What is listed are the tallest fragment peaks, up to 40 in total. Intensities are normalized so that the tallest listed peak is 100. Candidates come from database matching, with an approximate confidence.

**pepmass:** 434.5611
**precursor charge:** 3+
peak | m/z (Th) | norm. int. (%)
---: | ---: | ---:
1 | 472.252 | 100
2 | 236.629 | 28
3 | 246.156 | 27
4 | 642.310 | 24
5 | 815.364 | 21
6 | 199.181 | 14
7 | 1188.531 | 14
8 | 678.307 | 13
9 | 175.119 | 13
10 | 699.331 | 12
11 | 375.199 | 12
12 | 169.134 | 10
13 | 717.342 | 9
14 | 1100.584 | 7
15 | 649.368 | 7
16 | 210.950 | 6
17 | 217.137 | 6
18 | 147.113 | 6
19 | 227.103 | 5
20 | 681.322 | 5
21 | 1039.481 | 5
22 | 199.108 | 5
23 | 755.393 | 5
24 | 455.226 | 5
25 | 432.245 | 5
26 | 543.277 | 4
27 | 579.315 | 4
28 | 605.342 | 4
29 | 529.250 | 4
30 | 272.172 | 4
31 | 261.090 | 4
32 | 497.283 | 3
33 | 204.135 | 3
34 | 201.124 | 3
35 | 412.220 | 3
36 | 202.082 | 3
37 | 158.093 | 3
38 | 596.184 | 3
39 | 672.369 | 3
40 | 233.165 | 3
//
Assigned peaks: 158.093 [y1-NH3] | 175.119 [y1] | 201.124 [internal SL] | 227.103 [b2-NH3] | 236.629 [y4++] | 246.156 [y2] | 375.199 [y3] | 455.226 [y4-NH3] | 472.252 [y4] | 543.277 [b5] | 672.369 [y6] | 699.331 [b7-H2O] | 717.342 [b7]
Ranked matches:
* DKVEASSLPEAR (0.99)
Elemental formula: C54H92N16O21 | Monoisotopic mass: 1300.6623 Da | Intensity explained: 54% | Backbone bonds with an ion: 7 of 11

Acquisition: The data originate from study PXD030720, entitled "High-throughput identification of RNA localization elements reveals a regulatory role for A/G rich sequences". Biological source: Mus musculus. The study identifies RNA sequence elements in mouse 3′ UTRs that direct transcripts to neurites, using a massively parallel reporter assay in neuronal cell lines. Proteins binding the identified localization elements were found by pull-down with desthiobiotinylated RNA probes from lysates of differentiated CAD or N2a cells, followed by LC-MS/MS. Sample conditions: material: RNA pull-down eluate from differentiated neuronal cell lysate; extract: desthiobiotinylated RNA affinity purification. The protease here was trypsin. Data acquired on Q Exactive HF. Fragments with a clear isotope pattern were recalculated as singly charged ions.